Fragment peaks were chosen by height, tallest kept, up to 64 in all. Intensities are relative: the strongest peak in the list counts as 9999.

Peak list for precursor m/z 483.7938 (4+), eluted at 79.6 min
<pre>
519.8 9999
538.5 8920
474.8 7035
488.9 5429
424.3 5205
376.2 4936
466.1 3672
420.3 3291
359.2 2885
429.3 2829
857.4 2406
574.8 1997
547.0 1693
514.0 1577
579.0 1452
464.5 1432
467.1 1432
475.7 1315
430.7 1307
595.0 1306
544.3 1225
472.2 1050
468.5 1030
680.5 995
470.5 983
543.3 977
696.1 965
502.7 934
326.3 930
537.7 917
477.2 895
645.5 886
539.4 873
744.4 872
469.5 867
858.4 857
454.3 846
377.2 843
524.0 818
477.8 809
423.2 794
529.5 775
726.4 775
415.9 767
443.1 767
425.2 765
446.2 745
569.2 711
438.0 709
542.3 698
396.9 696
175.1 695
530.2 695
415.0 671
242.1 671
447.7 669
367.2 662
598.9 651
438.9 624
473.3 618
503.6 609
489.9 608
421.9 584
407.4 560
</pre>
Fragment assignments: 376.2 = y1+ +K(+229.16), 367.2 = y2++ +K(+229.16), 424.3 = y3++ +N, 488.9 = y4++ +E, 538.5 = y5++ +V, 595.0 = y6++ +L, 645.5 = y7++ +T, 696.1 = y8++ +T, 464.5 = y8+++, 443.1 = b5+, 542.3 = b6+ +V, 744.4 = b8+ +TT, 857.4 = b9+ +L, 429.3 = b9++, 543.3 = b11++ +VE, 359.2 = y1-NH3+, 726.4 = b8-H2O+, 420.3 = b9-H2O++, 377.2 = y1+ 13C, 858.4 = b9+ 13C
Interpretation: AGVNTVTTLVENK(+229.16)K(+229.16)
ID confidence: almost certain, 99%
Modifications: a TMT 6/10/11-plex tag on K13 and a TMT 6/10/11-plex tag on K14 | Explained intensity: 45% | Bond coverage: 9 of 13 | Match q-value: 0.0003 | Protein: Large ribosomal subunit protein eL8 (RPL7A, P62424) | Protein positions: 138-151 | Species: Homo sapiens | Observed mass: 1931.146 Da | Stretches of unproven order: A1-T5

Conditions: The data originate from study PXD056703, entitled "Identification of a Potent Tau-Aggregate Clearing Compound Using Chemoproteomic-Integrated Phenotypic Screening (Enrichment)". Biological source: Homo sapiens. Conditions of this sample: strain: SH-SY5Y; material: cell lysate; extract: streptavidin enrichment of probe-labelled proteins. Digestion was done with trypsin. The fragmentation method was CID, and the measurements were made on Orbitrap Fusion Lumos. Fragments were measured at unit resolution, so match them within 0.5 m/z.